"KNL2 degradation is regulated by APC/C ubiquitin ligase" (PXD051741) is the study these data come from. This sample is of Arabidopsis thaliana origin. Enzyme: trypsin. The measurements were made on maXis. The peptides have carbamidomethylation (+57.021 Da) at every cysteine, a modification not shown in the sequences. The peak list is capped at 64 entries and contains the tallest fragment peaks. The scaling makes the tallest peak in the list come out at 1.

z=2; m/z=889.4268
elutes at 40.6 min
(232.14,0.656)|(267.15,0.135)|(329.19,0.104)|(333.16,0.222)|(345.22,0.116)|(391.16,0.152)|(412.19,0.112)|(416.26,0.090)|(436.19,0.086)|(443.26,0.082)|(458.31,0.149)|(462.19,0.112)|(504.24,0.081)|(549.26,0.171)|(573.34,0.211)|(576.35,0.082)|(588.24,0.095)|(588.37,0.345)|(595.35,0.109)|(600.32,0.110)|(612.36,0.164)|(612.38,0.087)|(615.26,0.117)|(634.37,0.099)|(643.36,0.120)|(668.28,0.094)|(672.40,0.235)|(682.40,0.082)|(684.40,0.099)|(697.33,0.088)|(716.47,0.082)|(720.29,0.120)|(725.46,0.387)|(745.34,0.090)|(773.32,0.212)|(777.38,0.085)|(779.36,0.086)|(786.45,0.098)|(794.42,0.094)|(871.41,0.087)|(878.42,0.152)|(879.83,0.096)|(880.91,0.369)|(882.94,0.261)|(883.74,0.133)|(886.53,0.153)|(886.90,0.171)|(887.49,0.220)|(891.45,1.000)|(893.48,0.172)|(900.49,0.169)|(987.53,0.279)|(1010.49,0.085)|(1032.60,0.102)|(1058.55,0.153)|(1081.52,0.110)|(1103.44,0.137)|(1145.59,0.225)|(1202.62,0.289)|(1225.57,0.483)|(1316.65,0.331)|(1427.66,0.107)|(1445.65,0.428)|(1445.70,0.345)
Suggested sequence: NAFENGSASNNVDLIGR
P(correct): 99%
Modifications: none
Molecular formula: C73H116N24O28
Theoretical neutral mass: 1776.8391 Da
Mass error: -0.0 ppm
Backbone bonds with an ion: 13 of 16
Fragment assignments:
232.14  y_2
345.22  y_3
458.31  y_4
573.34  y_5
672.40  y_6
786.45  y_7
900.49  y_8
987.53  y_9
1058.55  y_10
1145.59  y_11
1202.62  y_12
1316.65  y_13
1445.70  y_14
333.16  b_3
462.19  b_4
720.29  b_7
1427.66  y_14-18
615.26  b_6-18
773.32  b_8-18
880.91  prec-17^2